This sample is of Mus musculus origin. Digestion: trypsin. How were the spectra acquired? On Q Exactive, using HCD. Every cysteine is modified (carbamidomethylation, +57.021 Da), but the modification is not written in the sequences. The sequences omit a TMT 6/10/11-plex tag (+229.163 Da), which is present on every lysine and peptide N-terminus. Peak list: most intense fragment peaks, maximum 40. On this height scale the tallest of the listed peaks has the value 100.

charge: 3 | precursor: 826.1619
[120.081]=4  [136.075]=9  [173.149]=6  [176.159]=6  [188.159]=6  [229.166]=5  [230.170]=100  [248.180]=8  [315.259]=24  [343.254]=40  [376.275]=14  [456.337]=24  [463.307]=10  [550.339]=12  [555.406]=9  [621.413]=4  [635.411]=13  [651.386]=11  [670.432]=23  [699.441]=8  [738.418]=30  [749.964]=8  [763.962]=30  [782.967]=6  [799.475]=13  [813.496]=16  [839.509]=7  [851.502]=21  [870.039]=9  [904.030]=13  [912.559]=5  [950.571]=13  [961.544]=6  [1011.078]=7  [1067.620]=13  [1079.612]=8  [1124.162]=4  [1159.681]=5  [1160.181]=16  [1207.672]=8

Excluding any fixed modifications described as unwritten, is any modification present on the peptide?
Modifications to report: none.

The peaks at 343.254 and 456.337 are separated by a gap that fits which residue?
Observed difference: 113.083. Matching residue: leucine or isoleucine (L/I). Residue mass: 113.084.

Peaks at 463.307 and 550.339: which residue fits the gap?
With a residue mass of 87.032, serine (S) matches the gap of 87.032.

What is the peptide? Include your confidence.
IIVDELKQEVISTSSK (99%)

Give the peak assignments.
- 230.170: intact tag
- 315.259: a1
- 343.254: b1
- 376.275: y1
- 456.337: b2
- 463.307: y2
- 550.339: y3
- 555.406: b3
- 635.411: b7^2+
- 651.386: y4
- 670.432: b4
- 699.441: b8^2+
- 738.418: y5
- 763.962: b9^2+
- 782.967: y10^2+
- 799.475: b5
- 813.496: b10^2+
- 839.509: y11^2+
- 851.502: y6
- 870.039: b11^2+
- 904.030: y12^2+
- 912.559: b6
- 950.571: y7
- 961.544: y13^2+
- 1011.078: y14^2+
- 1067.620: y15^2+
- 1079.612: y8
- 1207.672: y9

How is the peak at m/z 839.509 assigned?
m/z 839.509 is y11^2+: the last 11 residues (LKQEVISTSSK), charge 2+.

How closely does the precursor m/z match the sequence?
The calculated m/z is 826.1662, so the error is -5.2 ppm.